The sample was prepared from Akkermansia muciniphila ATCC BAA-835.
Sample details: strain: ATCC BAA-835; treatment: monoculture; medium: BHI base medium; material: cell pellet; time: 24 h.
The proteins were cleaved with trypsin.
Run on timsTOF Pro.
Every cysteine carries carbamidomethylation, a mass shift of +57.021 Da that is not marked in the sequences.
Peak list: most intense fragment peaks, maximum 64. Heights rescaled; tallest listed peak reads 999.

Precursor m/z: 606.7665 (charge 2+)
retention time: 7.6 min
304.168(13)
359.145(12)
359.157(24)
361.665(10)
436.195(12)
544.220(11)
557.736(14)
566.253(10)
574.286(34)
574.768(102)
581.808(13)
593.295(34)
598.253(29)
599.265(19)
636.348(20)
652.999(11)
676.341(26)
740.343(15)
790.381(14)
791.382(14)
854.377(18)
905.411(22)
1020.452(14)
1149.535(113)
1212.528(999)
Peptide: KDDNM(ox)EAFAR
Assignment confidence: good
Mods: oxidation on M5; Formula: C49H77N15O19S; Theoretical neutral mass: 1211.5241 Da; Matched intensity: 81%; Order not shown by the fragments: K1-D3, E6-R10
Labelled peaks: b_3 (359.16), y_6-H2O(2+) (361.67), p-CH4SO(2+) (574.77), y_5 (593.30), p-NH3(2+) (598.25), y_6-CH4SO (676.34), y_6 (740.34), y_7-CH4SO (790.38), y_7 (854.38), y_8-CH4SO (905.41), p (1212.53)